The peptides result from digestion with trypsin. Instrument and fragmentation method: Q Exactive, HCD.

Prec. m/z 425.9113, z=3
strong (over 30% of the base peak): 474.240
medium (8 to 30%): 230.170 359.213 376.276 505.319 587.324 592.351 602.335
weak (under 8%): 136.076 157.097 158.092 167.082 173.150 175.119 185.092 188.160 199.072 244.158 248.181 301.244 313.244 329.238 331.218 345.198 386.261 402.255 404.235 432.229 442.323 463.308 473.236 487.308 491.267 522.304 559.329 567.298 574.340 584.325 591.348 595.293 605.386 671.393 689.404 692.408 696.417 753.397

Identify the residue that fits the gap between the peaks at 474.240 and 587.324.
Observed difference: 113.084. Matching residue: leucine or isoleucine (L/I). Residue mass: 113.084.

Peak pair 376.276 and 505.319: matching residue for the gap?
The residue matching the gap of 129.043 is glutamate (E), residue mass 129.043.

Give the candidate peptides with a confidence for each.
- (tmt)-EDIPSEK(tmt) | very high

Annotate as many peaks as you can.
- y1, 376.28
- y2, 505.32
- y3, 592.35
- y4, 689.40
- b1, 359.21
- b2, 474.24
- b3, 587.32
- y2-H2O, 487.31
- y2-H2O^2+, 244.16
- y3-H2O, 574.34
- y4-H2O, 671.39
- b5-H2O, 753.40
- a1, 331.22
- a3, 559.33
- internal-PS-CO, 157.10
- internal-PS-H2O, 167.08
- internal-PS, 185.09
- cleaved tag, 230.17

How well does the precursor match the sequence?
Referenced to the computed m/z of 425.9114, the error is -0.2 ppm.

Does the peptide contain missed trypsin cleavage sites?
There are none.

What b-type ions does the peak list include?
b1, b2 and b3.

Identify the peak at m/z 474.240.
At m/z 474.240: b2, corresponding to the first 2 residues (ED), charge 1+.